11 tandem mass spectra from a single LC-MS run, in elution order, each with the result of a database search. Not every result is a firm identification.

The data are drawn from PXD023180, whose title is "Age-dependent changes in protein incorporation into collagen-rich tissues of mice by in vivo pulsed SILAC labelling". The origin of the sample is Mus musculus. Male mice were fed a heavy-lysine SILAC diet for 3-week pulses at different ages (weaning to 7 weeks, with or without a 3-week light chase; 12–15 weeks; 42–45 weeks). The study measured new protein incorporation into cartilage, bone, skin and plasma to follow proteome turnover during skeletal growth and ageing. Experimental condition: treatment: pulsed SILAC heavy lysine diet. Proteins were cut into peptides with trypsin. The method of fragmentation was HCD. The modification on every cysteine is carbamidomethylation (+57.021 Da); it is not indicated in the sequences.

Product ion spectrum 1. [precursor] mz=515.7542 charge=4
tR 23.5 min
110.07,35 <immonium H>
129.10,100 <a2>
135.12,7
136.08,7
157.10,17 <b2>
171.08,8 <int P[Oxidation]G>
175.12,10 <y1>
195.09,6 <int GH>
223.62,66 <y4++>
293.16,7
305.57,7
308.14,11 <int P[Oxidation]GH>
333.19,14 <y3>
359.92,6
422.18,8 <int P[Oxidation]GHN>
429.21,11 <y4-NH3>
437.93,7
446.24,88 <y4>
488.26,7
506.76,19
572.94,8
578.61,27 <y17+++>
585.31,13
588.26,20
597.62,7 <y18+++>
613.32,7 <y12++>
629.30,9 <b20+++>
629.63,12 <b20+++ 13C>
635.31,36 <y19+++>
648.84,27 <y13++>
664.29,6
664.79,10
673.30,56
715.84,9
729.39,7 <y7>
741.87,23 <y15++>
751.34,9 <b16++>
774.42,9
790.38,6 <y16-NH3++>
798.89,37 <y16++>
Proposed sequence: GVP[Oxidation]GHNGEAGPRGEP[Oxidation]GIP[Oxidation]GTR
Confidence: leaning

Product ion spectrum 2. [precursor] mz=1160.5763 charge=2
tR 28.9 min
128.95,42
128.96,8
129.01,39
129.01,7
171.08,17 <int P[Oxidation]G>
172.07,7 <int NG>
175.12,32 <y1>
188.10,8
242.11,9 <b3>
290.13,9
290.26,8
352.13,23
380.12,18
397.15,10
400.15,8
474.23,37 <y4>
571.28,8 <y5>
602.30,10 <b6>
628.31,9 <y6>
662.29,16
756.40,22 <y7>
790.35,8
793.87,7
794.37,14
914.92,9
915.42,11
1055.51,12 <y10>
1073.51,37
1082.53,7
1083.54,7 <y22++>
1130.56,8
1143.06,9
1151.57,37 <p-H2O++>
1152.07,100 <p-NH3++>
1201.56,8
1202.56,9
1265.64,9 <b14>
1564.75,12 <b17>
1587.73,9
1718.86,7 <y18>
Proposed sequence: GPSGFRGPAGPNGIP[Oxidation]GEKGPP[Oxidation]GER
Confidence: doubtful

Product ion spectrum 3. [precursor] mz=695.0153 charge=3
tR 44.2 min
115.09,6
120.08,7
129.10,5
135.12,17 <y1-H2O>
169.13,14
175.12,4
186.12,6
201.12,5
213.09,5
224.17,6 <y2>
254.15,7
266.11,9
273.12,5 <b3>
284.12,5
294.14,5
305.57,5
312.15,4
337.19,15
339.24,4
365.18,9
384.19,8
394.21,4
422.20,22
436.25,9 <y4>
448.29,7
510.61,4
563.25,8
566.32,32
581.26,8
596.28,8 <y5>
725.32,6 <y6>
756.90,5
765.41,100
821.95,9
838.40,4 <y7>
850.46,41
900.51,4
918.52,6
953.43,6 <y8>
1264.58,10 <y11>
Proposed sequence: GTNVDVK[Label:13C(6)]VPDVDLECPDAK[Label:13C(6)]
Confidence: fairly confident
Chemical formula: C75[13C]12H143N23O33S
Explained intensity: 16%
Source protein: AHNAK nucleoprotein (Ahnak, E9Q616)
Taxon: Mus musculus

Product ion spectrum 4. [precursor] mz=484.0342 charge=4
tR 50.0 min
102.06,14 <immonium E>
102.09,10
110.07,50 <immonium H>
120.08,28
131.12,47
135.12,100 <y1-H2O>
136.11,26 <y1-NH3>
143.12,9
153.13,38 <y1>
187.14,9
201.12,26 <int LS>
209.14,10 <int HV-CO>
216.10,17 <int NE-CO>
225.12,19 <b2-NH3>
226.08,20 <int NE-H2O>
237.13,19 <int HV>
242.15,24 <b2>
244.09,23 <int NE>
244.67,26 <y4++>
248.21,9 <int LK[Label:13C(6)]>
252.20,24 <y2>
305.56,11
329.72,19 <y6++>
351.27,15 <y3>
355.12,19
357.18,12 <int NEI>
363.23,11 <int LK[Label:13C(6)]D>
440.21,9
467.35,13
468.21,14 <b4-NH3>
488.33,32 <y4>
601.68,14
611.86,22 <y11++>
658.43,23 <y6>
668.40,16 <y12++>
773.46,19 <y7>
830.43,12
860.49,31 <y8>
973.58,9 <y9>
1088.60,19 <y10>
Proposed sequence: LQNEILK[Label:13C(6)]DLSDGIHVVK[Label:13C(6)]
Confidence: confident
Chemical formula: C73[13C]12H145N23O27
Explained intensity: 79%
Source protein: Cytoskeleton-associated protein 4 (Ckap4, Q8BMK4)
Taxon: Mus musculus

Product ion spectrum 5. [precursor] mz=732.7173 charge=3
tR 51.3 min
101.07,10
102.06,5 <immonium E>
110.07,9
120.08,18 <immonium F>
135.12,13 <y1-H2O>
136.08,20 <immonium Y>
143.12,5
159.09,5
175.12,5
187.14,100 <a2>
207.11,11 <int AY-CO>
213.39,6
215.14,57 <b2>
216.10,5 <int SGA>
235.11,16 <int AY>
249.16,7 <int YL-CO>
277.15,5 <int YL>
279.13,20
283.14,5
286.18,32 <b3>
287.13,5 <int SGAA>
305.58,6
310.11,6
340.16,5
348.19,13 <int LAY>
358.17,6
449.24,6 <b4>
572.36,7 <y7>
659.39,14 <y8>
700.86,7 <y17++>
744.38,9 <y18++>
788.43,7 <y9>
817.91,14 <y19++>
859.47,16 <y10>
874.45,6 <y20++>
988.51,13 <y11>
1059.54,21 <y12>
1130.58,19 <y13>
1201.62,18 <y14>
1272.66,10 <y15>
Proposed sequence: TLAYLFSGAAAAAEAESGGGGGK[Label:13C(6)]K[Label:13C(6)]
Confidence: confident
Chemical formula: C83[13C]12H150N26O33
Explained intensity: 84%
Source protein: Myosin-1 (Myh1, Q5SX40)
Taxon: Mus musculus

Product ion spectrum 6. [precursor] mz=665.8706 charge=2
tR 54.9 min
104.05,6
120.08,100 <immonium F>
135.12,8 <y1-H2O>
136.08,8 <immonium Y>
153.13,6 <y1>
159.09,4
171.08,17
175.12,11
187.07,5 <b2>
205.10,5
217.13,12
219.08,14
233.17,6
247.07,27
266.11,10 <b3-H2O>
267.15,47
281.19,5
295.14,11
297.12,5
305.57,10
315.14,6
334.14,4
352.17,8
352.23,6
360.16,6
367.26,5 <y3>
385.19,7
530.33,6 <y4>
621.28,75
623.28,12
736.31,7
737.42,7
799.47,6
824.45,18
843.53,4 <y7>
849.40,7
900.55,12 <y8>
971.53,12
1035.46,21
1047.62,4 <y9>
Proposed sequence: EGPFGTLVYTIK[Label:13C(6)]
Confidence: fairly confident
Chemical formula: C57[13C]6H97N13O18
Explained intensity: 31%
Source protein: Metalloproteinase inhibitor 3 (Timp3, P39876)
Taxon: Mus musculus

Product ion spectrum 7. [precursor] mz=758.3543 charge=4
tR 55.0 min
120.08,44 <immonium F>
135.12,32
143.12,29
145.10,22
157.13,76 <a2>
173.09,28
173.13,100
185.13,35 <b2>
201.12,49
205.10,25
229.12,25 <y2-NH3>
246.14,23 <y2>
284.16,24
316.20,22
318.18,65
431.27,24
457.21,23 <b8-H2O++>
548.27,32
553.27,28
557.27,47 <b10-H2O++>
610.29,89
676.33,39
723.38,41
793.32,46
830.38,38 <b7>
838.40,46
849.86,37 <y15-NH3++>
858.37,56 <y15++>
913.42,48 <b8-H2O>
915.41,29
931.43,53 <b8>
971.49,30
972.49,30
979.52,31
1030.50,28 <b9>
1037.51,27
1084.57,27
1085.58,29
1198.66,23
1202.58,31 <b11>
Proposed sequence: ALCDRDVTVTAIGIGDMFHETHESENL
Confidence: fairly confident
Chemical formula: C127H200N36O46S2
Explained intensity: 37%
Source protein: Collagen alpha-2(VI) chain (Col6a2, Q02788)
Taxon: Mus musculus
Specificity: one end was not made by the enzyme

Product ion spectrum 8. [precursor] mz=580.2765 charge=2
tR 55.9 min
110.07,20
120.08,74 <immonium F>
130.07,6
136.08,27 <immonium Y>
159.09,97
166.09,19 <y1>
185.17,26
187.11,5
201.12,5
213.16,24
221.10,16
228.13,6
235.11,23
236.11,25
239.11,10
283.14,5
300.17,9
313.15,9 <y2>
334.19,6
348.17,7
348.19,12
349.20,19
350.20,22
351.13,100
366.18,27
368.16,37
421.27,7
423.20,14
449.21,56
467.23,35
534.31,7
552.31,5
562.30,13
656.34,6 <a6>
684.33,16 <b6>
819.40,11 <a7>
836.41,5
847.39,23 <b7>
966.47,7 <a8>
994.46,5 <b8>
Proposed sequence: DRPESVYFF
Confidence: tentative

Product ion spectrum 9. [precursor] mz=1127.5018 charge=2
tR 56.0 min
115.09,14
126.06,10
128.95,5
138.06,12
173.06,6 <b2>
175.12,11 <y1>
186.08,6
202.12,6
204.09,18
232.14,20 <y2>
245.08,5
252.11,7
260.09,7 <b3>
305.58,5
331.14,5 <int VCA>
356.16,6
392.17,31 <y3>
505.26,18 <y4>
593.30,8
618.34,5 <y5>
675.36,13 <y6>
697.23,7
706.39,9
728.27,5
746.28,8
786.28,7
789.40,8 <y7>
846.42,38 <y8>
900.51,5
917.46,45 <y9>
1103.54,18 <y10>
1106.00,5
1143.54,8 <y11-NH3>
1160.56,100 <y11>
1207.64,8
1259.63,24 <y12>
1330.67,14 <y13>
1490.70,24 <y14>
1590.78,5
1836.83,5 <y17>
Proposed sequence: DGSRSCVCAVGWAGNGLLCGR picked at isotope +2
Confidence: fairly confident
Chemical formula: C90H146N32O30S3
Explained intensity: 71%

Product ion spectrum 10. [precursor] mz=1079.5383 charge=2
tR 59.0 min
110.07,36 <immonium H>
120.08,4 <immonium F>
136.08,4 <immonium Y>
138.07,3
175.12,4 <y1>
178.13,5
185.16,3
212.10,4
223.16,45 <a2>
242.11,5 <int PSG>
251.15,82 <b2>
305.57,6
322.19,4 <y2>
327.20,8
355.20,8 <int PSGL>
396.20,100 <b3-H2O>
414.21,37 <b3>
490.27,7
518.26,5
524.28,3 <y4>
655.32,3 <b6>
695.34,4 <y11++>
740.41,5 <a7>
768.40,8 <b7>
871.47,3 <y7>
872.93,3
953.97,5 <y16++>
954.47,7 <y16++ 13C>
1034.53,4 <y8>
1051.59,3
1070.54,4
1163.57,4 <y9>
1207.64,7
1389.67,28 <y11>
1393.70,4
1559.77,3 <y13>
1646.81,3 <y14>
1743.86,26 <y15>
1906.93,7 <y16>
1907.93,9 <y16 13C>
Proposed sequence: HLYPSGLPEEYSFLTTFR picked at isotope +1
Confidence: confident
Chemical formula: C102H145N23O29
Explained intensity: 88%
Source protein: Collagen alpha-1(IX) chain (Col9a1, Q05722)
Taxon: Mus musculus

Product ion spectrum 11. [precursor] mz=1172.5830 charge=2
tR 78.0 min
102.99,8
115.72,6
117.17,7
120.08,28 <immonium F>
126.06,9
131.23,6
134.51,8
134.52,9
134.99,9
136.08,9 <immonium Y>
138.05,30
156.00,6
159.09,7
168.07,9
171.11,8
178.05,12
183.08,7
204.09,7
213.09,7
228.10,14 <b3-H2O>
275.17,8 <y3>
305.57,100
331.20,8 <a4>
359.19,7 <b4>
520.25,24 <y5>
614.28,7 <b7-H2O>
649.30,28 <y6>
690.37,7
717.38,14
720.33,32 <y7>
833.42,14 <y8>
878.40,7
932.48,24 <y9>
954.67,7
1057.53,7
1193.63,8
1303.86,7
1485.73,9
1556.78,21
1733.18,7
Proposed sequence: STGLTDGIAYEFRVIAENMAGK picked at isotope +1
Confidence: fairly confident
Chemical formula: C102H163N27O34S
Explained intensity: 37%
Source protein: Titin (Ttn, A2ASS6)
Taxon: Mus musculus